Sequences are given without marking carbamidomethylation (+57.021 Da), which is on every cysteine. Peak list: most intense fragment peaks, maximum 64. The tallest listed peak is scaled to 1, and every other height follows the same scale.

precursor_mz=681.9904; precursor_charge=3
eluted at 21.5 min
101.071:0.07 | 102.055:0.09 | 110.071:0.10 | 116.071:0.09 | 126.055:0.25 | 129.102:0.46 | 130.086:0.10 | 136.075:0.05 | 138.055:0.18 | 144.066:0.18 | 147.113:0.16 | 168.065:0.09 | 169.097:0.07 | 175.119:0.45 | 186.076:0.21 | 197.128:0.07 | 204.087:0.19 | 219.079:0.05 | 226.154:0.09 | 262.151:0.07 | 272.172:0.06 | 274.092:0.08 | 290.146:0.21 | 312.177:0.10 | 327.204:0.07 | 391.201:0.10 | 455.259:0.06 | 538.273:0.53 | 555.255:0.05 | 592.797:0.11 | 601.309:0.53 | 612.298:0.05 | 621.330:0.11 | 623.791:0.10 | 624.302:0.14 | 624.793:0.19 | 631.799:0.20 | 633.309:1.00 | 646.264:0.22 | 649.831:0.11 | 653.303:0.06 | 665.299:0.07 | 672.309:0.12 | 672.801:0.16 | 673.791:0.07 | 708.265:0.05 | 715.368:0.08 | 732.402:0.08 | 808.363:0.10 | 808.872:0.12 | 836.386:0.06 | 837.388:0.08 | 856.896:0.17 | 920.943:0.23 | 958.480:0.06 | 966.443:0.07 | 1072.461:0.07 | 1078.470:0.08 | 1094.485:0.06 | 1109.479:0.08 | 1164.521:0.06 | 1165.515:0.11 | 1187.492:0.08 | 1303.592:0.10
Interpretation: KPPPSPQPTEEDPEHR, carrying O-linked sugar of composition HexNAc1 (+203.079 Da) at an undetermined site
Assignment confidence: fairly confident, 90%
Other candidates: none close
Peak identities: 101.071 = immonium Q; 102.055 = immonium E; 110.071 = immonium H; 138.055 = HexNAc fragment; 144.066 = HexNAc fragment; 168.065 = HexNAc-2H2O; 175.119 = y1; 186.076 = HexNAc-H2O; 204.087 = HexNAc; 226.154 = b2; 312.177 = y2; 538.273 = y4; 653.303 = y5; 715.368 = b7-17; 732.402 = b7; 808.363 = y14^2; 808.872 = y14^2 13C; 856.896 = y15^2; 920.943 = Y0^2; 1109.479 = y9

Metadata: The material is from Homo sapiens. Cleaved with trypsin. Measured on Q Exactive Plus (HCD).